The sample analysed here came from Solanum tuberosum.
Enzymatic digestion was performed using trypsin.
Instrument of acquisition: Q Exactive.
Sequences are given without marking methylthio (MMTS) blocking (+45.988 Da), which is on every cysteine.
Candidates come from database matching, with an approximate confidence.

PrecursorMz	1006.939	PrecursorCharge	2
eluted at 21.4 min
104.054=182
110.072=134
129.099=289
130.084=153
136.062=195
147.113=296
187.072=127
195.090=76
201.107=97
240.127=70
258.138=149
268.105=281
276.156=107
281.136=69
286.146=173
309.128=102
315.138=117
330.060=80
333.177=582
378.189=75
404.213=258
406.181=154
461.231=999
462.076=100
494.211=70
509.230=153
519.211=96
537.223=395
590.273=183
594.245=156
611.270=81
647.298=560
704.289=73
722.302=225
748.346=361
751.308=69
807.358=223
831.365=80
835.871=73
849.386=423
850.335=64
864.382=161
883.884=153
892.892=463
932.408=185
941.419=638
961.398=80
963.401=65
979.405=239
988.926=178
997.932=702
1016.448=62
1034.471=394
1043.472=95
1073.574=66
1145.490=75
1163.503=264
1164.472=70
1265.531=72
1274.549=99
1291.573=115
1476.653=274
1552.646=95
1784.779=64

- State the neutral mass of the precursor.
  It is 2011.863 Da, since (m/z − 1.00728) × 2 gives that value.

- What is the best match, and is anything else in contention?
  #1 MPGGGHGQQEGQTTGEGAGEK 99%

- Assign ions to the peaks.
  461.231 -> y5 | 997.932 -> p-H2O++ | 941.419 -> y20++ | 333.177 -> y3 | 647.298 -> y7 | 892.892 -> y19++ | 849.386 -> y9 | 537.223 -> b6 | 1034.471 -> y11 | 748.346 -> y8 | 147.113 -> y1 | 1476.653 -> y15 | 404.213 -> y4 | 979.405 -> b10 | 722.302 -> b8 | 807.358 -> y16++ | 932.408 -> y20-H2O++ | 590.273 -> y6 | 104.054 -> M immonium | 864.382 -> y18++ | 594.245 -> b7 | 406.181 -> int. PGGGH | 883.884 -> y19-H2O++ | 130.084 -> y1-NH3 | 509.230 -> y11-NH3++ | 110.072 -> H immonium | 187.072 -> int. EG | 1291.573 -> y13 | 276.156 -> y2 | 309.128 -> int. GGGH | 1274.549 -> y13-NH3 | 201.107 -> a2 | 519.211 -> b6-H2O | 1552.646 -> b16 | 961.398 -> b10-H2O | 704.289 -> b8-H2O | 835.871 -> y17++ | 1265.531 -> b13 | 1784.779 -> y19

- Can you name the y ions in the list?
  y1, y2, y3, y4, y5, y6, y7, y8, y9, y11, y13, y15, y16, y17, y18, y19 and y20.

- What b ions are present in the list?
  b6, b7, b8, b10, b13 and b16.